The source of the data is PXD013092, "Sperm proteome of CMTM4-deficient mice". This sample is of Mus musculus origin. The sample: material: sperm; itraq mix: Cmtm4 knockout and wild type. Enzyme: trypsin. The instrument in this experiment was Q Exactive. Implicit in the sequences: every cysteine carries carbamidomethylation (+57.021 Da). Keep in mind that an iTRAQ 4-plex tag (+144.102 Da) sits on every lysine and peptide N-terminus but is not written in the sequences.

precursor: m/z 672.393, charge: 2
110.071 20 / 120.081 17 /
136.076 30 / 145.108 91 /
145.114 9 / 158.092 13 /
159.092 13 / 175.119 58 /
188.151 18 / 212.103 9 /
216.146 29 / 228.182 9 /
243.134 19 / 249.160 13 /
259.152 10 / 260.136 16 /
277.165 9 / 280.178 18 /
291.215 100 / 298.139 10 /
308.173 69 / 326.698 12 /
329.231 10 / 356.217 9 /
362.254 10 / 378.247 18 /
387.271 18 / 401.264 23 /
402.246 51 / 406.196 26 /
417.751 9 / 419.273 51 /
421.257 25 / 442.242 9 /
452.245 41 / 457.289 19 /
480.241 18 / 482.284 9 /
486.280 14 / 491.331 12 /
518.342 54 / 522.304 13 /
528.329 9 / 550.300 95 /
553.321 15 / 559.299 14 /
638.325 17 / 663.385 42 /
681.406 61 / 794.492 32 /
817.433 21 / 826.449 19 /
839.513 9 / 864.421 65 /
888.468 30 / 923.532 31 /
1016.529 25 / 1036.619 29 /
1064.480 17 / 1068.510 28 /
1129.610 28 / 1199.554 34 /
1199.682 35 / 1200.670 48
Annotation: 291.215 = y1 +K, 419.273 = y2 +Q, 518.342 = y3 +V, 681.406 = y4 +Y, 794.492 = y5 +I, 923.532 = y6 +E, 1036.619 = y7 +I, 308.173 = b1 +Y, 421.257 = b2 +I, 550.300 = b3 +E, 663.385 = b4 +I, 826.449 = b5 +Y, 401.264 = y2-18, 402.246 = y2-17, 280.178 = a1, 522.304 = a3, 243.134 = internal IE, 356.217 = internal IEI, 406.196 = internal EIY, 136.076 = imm. Y, 145.108 = intact tag
Assignment: YIEIYVQK (near certain)
Modified residues: only the fixed ones
Chemical formula: C59[13C]6H102N12[15N]2O16
Calculated mass: 1342.7740 Da
Matched intensity: 51%
Cleavages seen: 7 of 7
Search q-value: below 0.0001